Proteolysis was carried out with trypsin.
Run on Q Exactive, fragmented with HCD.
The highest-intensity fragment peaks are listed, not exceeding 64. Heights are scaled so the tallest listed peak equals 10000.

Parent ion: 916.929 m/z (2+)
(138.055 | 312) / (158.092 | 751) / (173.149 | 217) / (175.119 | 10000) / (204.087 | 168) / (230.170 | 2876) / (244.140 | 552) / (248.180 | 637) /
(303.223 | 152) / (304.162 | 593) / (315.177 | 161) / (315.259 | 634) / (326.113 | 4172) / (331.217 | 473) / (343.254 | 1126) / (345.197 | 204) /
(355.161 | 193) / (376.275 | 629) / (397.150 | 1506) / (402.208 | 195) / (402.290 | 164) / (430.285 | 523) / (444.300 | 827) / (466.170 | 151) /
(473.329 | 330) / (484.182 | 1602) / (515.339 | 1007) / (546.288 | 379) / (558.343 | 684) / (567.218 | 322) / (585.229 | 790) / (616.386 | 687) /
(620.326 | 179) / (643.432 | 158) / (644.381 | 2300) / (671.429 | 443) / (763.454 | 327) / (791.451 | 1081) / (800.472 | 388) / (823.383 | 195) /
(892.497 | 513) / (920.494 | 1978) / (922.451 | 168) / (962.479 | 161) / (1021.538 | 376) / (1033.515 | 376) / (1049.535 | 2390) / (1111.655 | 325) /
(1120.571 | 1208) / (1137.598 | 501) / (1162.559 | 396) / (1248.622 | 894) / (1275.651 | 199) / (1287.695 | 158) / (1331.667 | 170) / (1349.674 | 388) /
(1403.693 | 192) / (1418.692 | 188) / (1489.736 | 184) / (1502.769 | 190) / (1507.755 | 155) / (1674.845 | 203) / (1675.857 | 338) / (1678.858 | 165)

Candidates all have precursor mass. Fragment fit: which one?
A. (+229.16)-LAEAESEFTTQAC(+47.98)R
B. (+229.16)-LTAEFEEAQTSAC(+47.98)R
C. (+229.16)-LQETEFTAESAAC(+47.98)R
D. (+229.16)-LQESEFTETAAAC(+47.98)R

Candidate B, (+229.16)-LTAEFEEAQTSAC(+47.98)R. The counts of b and y ions that match are 5 for A, 16 for B, 5 for C and 5 for D.

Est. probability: 90%
Explained peaks: {"y1-NH3": 158.092, "y1": 175.119, "cleaved tag": 230.170, "a1": 315.259, "y2": 326.113, "b1": 343.254, "y3": 397.150, "b2": 444.300, "y4-H2O": 466.170, "y4": 484.182, "b3": 515.339, "y5-H2O": 567.218, "y5": 585.229, "a4": 616.386, "b4": 644.381, "a5": 763.454, "b5": 791.451, "a6": 892.497, "b6": 920.494, "a7": 1021.538, "b7": 1049.535, "b8": 1120.571, "b9": 1248.622, "b10-H2O": 1331.667, "b10": 1349.674, "b11-H2O": 1418.692, "b12-H2O": 1489.736, "b12": 1507.755}